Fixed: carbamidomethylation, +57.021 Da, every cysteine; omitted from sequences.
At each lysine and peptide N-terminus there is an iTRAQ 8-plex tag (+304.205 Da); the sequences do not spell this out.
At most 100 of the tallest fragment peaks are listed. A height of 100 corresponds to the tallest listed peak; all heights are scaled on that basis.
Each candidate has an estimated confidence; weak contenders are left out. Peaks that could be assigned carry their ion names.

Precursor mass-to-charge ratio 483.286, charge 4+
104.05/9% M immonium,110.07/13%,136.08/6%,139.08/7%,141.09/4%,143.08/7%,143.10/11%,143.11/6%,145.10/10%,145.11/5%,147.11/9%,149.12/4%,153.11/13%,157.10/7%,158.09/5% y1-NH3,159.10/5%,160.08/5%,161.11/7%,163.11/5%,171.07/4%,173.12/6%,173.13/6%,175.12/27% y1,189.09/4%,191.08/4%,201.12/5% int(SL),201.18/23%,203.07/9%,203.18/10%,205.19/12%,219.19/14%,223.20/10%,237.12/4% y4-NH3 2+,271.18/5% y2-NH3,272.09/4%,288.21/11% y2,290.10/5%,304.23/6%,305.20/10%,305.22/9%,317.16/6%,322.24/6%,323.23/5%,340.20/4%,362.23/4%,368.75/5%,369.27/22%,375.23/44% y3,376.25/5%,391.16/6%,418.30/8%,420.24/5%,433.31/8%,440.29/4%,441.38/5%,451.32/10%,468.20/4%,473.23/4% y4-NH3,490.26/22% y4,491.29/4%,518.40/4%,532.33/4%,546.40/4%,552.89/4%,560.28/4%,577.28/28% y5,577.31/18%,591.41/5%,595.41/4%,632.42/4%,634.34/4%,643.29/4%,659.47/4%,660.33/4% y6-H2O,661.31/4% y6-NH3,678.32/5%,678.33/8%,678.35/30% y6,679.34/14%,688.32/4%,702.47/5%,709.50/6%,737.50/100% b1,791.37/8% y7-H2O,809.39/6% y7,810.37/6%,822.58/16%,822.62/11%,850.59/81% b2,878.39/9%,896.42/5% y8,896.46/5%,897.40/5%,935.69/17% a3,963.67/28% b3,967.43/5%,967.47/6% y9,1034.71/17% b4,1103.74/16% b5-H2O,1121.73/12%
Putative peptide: KLIASMTSDSLR, 99%
PTMs: only the fixed ones
Elemental formula: C69[13C]14H148N22[15N]2O25S
Monoisotopic mass: 1929.1179 Da
Matched intensity: 47%
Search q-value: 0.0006
Organism: Felis catus

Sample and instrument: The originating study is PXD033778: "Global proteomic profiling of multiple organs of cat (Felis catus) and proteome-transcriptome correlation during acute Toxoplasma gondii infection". Taxon: Felis catus. Recorded for this sample: time: 7 days post-infection. Protein digestion was performed with trypsin. The mass spectrometer was TripleTOF 5600.